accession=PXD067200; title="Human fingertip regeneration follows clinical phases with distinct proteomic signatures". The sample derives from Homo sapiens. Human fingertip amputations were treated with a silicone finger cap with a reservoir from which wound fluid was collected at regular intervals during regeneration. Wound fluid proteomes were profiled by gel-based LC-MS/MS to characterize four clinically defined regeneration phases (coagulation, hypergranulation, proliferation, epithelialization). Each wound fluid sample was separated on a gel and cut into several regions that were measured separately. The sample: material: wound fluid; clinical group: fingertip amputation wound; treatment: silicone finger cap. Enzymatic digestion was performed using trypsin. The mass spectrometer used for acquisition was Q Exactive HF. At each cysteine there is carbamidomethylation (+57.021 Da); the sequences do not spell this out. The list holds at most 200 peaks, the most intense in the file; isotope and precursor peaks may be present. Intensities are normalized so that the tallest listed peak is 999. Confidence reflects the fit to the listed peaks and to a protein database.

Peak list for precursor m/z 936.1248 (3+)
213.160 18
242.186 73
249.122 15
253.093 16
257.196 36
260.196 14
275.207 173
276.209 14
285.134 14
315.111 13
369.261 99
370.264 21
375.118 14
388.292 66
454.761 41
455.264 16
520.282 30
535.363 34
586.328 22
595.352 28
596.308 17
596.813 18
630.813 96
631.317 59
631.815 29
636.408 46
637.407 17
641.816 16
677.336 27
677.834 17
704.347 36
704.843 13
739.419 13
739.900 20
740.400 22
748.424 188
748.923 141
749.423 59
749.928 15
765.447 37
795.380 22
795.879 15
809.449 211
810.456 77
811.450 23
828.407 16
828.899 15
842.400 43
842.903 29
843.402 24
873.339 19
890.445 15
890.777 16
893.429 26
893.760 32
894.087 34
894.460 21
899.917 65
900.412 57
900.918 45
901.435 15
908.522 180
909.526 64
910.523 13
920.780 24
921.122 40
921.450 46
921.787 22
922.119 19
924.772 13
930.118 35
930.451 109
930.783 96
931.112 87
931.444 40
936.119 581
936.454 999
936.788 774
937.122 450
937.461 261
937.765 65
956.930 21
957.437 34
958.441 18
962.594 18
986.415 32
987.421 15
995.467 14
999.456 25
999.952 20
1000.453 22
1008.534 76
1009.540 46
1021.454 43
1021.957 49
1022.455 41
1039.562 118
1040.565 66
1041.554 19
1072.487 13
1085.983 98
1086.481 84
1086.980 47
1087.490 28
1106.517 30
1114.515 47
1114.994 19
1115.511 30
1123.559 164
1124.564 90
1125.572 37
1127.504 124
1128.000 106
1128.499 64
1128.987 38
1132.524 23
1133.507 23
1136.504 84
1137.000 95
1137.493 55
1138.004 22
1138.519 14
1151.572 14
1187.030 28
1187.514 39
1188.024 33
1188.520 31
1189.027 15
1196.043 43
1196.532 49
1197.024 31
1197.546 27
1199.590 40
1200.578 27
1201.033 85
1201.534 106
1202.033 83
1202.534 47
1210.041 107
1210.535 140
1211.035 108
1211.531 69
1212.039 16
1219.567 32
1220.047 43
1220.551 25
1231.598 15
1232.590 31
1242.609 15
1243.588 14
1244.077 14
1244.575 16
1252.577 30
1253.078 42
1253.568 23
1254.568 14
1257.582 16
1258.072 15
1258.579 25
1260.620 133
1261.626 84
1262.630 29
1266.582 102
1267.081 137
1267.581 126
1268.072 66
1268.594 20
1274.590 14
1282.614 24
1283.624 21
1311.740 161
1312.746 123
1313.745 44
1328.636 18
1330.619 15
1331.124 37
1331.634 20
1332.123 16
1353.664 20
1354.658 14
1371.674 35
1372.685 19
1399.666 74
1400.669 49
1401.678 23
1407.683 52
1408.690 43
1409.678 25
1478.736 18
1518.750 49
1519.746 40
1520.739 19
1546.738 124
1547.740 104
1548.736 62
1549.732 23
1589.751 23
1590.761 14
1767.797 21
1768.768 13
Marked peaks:
y2: 275.207
y3: 388.292
y4: 535.363
y5: 636.408
y6: 765.447
y8: 1008.534
y9: 1123.559
y10: 1260.620
y10^2: 630.813
y11: 1407.683
y11^2: 704.347
y12: 1478.736
y14: 1767.797
y16^2: 999.456
y18^2: 1106.517
y20^2: 1219.567
b2: 213.160
b3: 369.261
b5: 595.352
b7: 809.449
b8: 908.522
b8^2: 454.761
b9: 1039.562
b9^2: 520.282
b10: 1199.590
b11: 1328.636
b12: 1399.666
b13: 1546.738
b14^2: 842.400
b15^2: 899.917
b16^2: 956.930
b17^2: 1021.454
b18^2: 1085.983
b19^2: 1136.504
b20^2: 1210.041
b21^2: 1266.582
b22^2: 1330.619
y2-H2O: 257.196
y6-NH3: 748.424
y10-H2O: 1242.609
y10-NH3: 1243.588
y13-H2O: 1589.751
y13-H2O^2: 795.380
b19-H2O^2: 1127.504
b20-H2O^2: 1201.033
b21-H2O^2: 1257.582
a12: 1371.674
a13: 1518.750
precursor-H2O^3: 930.118
precursor-NH3^3: 930.451
precursor^3: 936.119
int(LK): 242.186
int(TF): 249.122
int(HD): 253.093
int(FH): 285.134
y2 iso1: 276.209
b3 iso1: 370.264
b8^2 iso1: 455.264
y10^2 iso1: 631.317
y10^2 iso2: 631.815
y5 iso1: 637.407
y11^2 iso1: 704.843
y6-NH3 iso1: 749.423
y13-H2O^2 iso1: 795.879
b7 iso1: 810.456
b14^2 iso1: 842.903
b14^2 iso2: 843.402
b15^2 iso1: 900.412
b15^2 iso2: 900.918
b8 iso1: 909.526
b8 iso2: 910.523
precursor-NH3^3 iso1: 930.783
precursor-NH3^3 iso2: 931.112
precursor-NH3^3 iso3: 931.444
precursor^3 iso1: 936.454
precursor^3 iso2: 936.788
precursor^3 iso3: 937.122
b16^2 iso1: 957.437
y16^2 iso1: 999.952
y16^2 iso2: 1000.453
y8 iso1: 1009.540
b17^2 iso1: 1021.957
b17^2 iso2: 1022.455
b9 iso1: 1040.565
b18^2 iso1: 1086.481
b18^2 iso2: 1086.980
b18^2 iso3: 1087.490
y9 iso1: 1124.564
y9 iso2: 1125.572
b19-H2O^2 iso1: 1128.000
b19-H2O^2 iso2: 1128.499
b19^2 iso1: 1137.000
b19^2 iso2: 1137.493
b19^2 iso3: 1138.004
b20-H2O^2 iso1: 1201.534
b20-H2O^2 iso2: 1202.033
b20-H2O^2 iso3: 1202.534
b20^2 iso1: 1210.535
b20^2 iso2: 1211.035
b20^2 iso3: 1211.531
y10 iso1: 1261.626
y10 iso2: 1262.630
b21^2 iso1: 1267.081
b21^2 iso2: 1267.581
b21^2 iso3: 1268.072
b22^2 iso1: 1331.124
b22^2 iso2: 1331.634
a12 iso1: 1372.685
b12 iso1: 1400.669
b12 iso2: 1401.678
y11 iso1: 1408.690
a13 iso1: 1519.746
a13 iso2: 1520.739
b13 iso1: 1547.740
b13 iso2: 1548.736
b13 iso3: 1549.732
y13-H2O iso1: 1590.761
Potential peptides:
1) LVRPEVDVMCT(+27.99)AFHDNEETFLKK 90%
Modified residues: formylation on T11
Theoretical neutral mass: 2805.3466 Da
Precursor mass error: +2.1 ppm
Cleavages seen: 19 of 22
Taxon: Homo sapiens
Precursor neutral mass: 2805.353 Da
Order taken from the database: L1-V2, P4-E5, V6-D7